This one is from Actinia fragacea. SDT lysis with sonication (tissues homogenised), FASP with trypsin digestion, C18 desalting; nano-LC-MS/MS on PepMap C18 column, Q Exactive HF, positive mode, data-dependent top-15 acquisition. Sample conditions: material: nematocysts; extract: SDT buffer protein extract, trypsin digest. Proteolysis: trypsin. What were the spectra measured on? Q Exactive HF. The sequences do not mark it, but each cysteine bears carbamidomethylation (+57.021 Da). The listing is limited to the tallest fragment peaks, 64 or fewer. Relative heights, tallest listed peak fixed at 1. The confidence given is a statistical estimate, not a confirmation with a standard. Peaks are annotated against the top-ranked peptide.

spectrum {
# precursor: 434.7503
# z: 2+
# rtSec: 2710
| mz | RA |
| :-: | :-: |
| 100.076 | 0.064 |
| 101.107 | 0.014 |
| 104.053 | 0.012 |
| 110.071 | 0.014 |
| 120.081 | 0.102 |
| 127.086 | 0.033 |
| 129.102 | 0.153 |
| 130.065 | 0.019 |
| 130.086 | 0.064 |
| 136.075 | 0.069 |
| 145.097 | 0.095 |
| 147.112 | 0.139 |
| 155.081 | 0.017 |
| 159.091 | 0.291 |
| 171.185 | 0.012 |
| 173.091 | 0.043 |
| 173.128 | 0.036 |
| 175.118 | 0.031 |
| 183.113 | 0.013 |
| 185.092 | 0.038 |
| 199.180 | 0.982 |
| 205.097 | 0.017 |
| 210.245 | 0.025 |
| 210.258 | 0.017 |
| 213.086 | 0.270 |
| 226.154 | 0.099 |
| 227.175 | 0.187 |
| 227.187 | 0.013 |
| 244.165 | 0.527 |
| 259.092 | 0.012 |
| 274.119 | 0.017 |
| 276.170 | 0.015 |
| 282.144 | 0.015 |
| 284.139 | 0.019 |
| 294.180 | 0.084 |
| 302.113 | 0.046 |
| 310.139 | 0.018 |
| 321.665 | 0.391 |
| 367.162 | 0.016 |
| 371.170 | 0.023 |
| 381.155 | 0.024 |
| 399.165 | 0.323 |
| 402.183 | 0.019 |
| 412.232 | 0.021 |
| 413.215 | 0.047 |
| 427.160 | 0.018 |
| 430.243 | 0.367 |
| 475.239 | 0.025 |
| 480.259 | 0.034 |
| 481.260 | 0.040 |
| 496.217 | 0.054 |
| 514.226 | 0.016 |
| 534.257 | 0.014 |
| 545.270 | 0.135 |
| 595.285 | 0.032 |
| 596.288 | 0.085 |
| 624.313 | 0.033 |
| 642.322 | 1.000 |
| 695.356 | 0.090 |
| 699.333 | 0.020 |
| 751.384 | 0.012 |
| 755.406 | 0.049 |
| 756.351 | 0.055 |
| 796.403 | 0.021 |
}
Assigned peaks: imm(K) at 101.107; y1-H2O at 129.102; y1-NH3 at 130.086; y1 at 147.112; imm(W) at 159.091; internal PD-CO at 185.092; a2 at 199.180; internal PD at 213.086; y2-H2O at 226.154; b2 at 227.175; y2 at 244.165; internal DW-CO at 274.119; internal WP at 284.139; internal DW at 302.113; y5++ at 321.665; internal PDW at 399.165; y3-H2O at 412.232; y3-NH3 at 413.215; y3 at 430.243; internal PDWP at 496.217; y4 at 545.270; y5-H2O at 624.313; y5 at 642.322; y6 at 755.406
Match: ILPDWPK
Confidence: very strong, 99%
Mods: none | Chemical formula: C43H65N9O10 | Calculated monoisotopic mass: 867.4854 Da | Precursor error: +0.7 ppm | From protein: Cuticle collagen 1-like (LOC116299669, A0A6P8IDG1) | Order not shown by the fragments: none